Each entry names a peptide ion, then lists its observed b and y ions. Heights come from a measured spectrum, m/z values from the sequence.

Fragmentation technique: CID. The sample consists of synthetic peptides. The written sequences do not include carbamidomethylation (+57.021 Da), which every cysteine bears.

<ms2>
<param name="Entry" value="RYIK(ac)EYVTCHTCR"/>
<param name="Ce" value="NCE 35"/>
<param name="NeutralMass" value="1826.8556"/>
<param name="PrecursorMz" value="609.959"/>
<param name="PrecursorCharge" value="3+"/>
<mz>175.119 287.132 302.184 320.172 335.150 366.706 417.671 433.256 436.197 448.237 467.205 497.771 548.295 573.256 603.361 628.311 696.840 698.311 732.404 733.287 747.364 754.853 827.379 834.335 836.385 895.467 933.403 994.536 1095.583 1096.466 1225.509 1255.614</mz>
<int>200 700 500 200 1000 3000 2600 1200 3200 1000 1100 800 4799 5497 1300 200 900 300 8300 6401 1100 200 600 9999 800 5698 1700 3000 1100 600 100 800</int>
<label>"y1" "y4^2+" "b4^2+" "b2" "y2" "b5^2+" "y6^2+" "b3" "y3" "b6^2+" "y7^2+" "b7^2+" "b8^2+" "y4" "b4" "b9^2+" "b10^2+" "y10^2+" "b5" "y5" "b11^2+" "y11^2+" "b12^2+" "y6" "y12^2+" "b6" "y7" "b7" "b8" "y8" "y9" "b9"</label>
</ms2>

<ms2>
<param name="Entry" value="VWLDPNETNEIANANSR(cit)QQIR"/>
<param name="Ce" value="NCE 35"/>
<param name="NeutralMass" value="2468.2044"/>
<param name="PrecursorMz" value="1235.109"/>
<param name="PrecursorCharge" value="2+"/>
<mz>399.239 416.262 514.266 544.320 701.405 725.362 788.437 854.404 902.480 955.452 973.517 978.480 1027.482 1035.994 1069.495 1087.560 1092.536 1158.597 1185.575 1198.537 1271.682 1311.622 1382.659 1400.724 1496.702 1514.767 1567.739 1615.815 1681.782 1744.857 1768.814 1858.900 1925.899 1955.953</mz>
<int>100 400 300 1600 600 600 1500 600 2700 800 1800 9999 800 2099 600 3701 1700 4699 500 1000 1700 2500 1600 1000 800 700 900 900 500 200 200 200 300 200</int>
<label>"b3" "y3" "b4" "y4" "y5" "b6" "y6" "b7" "y7" "b8" "y8" "y17^2+" "b18^2+" "y18^2+" "b9" "y9" "y19^2+" "y10" "y20^2+" "b10" "y11" "b11" "b12" "y12" "b13" "y13" "b14" "y14" "b15" "y15" "b16" "y16" "b17" "y17"</label>
</ms2>

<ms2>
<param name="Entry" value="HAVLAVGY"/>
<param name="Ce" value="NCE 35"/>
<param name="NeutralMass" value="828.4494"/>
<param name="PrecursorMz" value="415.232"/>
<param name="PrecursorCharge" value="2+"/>
<mz>182.081 239.103 296.184 324.695 338.171 409.208 421.256 492.293 522.292 591.361 648.383</mz>
<int>2500 5800 200 800 1200 500 100 1999 100 9999 5497</int>
<label>"y1" "y2" "b6^2+" "b7^2+" "y3" "y4" "b4" "b5" "y5" "b6" "b7"</label>
</ms2>

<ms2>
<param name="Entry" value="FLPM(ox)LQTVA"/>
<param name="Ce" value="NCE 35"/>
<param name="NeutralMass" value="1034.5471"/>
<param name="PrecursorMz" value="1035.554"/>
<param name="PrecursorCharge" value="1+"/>
<mz>358.213 505.248 618.332 746.391 775.402 847.438 946.507</mz>
<int>200 100 400 1500 4299 1300 9999</int>
<label>"b3" "b4" "b5" "b6" "y7" "b7" "b8"</label>
</ms2>

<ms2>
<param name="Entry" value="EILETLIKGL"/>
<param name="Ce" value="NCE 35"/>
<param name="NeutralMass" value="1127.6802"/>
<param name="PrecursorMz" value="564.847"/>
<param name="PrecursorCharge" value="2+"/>
<mz>189.123 243.134 317.218 356.218 387.242 430.302 443.784 470.789 485.261 499.300 500.326 543.386 586.308 644.434 699.392 773.477 812.476 886.561 940.571 997.593 999.645</mz>
<int>3379 3918 9999 676 135 5268 1756 1621 3513 9862 2162 6757 540 4729 2433 2973 6620 2162 4189 1892 135</int>
<label>"y2" "b2" "y3" "b3" "y7^2+" "y4" "y8^2+" "b8^2+" "b4" "b9^2+" "y9^2+" "y5" "b5" "y6" "b6" "y7" "b7" "y8" "b8" "b9" "y9"</label>
</ms2>

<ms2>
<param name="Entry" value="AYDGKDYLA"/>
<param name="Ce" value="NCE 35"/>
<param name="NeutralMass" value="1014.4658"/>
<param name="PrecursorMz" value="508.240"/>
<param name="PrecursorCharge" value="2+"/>
<mz>203.139 235.108 350.135 391.190 407.156 463.716 472.722 481.229 535.251 666.346 781.373 813.341 926.425</mz>
<int>300 1800 800 200 500 9999 800 300 300 1400 5297 2600 2400</int>
<label>"y2" "b2" "b3" "y7^2+" "b4" "b8^2+" "y8^2+" "y4" "b5" "y6" "y7" "b7" "b8"</label>
</ms2>

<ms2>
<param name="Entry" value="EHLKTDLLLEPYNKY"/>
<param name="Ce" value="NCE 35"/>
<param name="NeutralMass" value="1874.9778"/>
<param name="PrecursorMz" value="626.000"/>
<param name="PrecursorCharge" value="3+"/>
<mz>182.081 267.109 310.176 342.671 362.685 380.193 407.193 424.219 463.735 475.769 508.288 520.277 532.311 576.819 596.832 609.336 645.359 684.335 684.856 724.362 726.890 748.903 783.912 805.445 813.378 837.446 847.959 873.975 926.462 950.531 1039.546 1063.615 1192.657</mz>
<int>100 200 200 1999 200 300 400 400 700 1700 200 200 2800 200 5297 300 500 9999 4199 200 400 400 1100 800 2900 400 2600 100 1800 1100 100 600 600</int>
<label>"y1" "b2" "y2" "y5^2+" "b6^2+" "b3" "y6^2+" "y3" "y7^2+" "b8^2+" "b4" "y8^2+" "b9^2+" "y9^2+" "b10^2+" "b5" "b11^2+" "y5" "y11^2+" "b6" "b12^2+" "y12^2+" "b13^2+" "y13^2+" "y6" "b7" "b14^2+" "y14^2+" "y7" "b8" "y8" "b9" "b10"</label>
</ms2>

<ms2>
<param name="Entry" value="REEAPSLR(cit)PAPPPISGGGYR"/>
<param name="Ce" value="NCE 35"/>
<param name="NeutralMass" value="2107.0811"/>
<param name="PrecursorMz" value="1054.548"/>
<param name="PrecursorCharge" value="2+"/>
<mz>596.279 663.352 719.894 811.936 847.455 903.468 911.976 940.485 967.492 976.497 1000.521 1037.537 1108.575 1168.611</mz>
<int>100 100 200 300 9999 200 6000 300 700 8598 1000 2199 300 1700</int>
<label>"y6" "y13^2+" "y14^2+" "y16^2+" "y17^2+" "y9" "y18^2+" "b8" "b19^2+" "y19^2+" "y10" "b9" "b10" "y12"</label>
</ms2>

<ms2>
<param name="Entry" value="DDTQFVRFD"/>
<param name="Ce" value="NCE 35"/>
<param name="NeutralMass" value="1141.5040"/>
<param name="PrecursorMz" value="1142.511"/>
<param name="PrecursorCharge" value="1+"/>
<mz>607.236 811.410 862.405 912.457 1009.474 1027.484</mz>
<int>300 200 1200 9999 1600 3999</int>
<label>"b5" "y6" "b7" "y7" "b8" "y8"</label>
</ms2>

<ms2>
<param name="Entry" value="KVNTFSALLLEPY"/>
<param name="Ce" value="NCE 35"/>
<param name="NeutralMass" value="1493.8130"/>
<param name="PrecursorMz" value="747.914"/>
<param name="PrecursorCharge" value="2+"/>
<mz>279.134 408.177 521.261 590.330 608.850 634.345 657.377 677.362 818.466 861.483 905.498 974.567 1087.651 1216.694</mz>
<int>6298 900 400 600 500 1000 600 200 200 1600 400 1600 3300 9999</int>
<label>"y2" "y3" "y4" "b5" "b11^2+" "y5" "b12^2+" "b6" "y7" "b8" "y8" "b9" "b10" "b11"</label>
</ms2>

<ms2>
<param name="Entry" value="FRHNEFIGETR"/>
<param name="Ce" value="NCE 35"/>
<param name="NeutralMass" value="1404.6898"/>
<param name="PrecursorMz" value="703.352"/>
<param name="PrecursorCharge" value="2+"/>
<mz>276.167 288.161 304.177 405.209 416.198 441.236 462.231 472.741 501.251 551.767 555.279 565.773 575.315 616.296 629.818 684.321 722.383 831.390 851.426 944.474 965.469 1001.495 1102.528 1130.538 1231.585</mz>
<int>5698 400 1400 100 300 200 1100 300 300 1600 400 500 900 300 200 2500 3000 900 800 1600 1800 800 6000 9999 500</int>
<label>"y2" "y5^2+" "b2" "y3" "b6^2+" "b3" "y4" "b7^2+" "b8^2+" "y9^2+" "b4" "b9^2+" "y5" "b10^2+" "y10^2+" "b5" "y6" "b6" "y7" "b7" "y8" "b8" "y9" "b9" "b10"</label>
</ms2>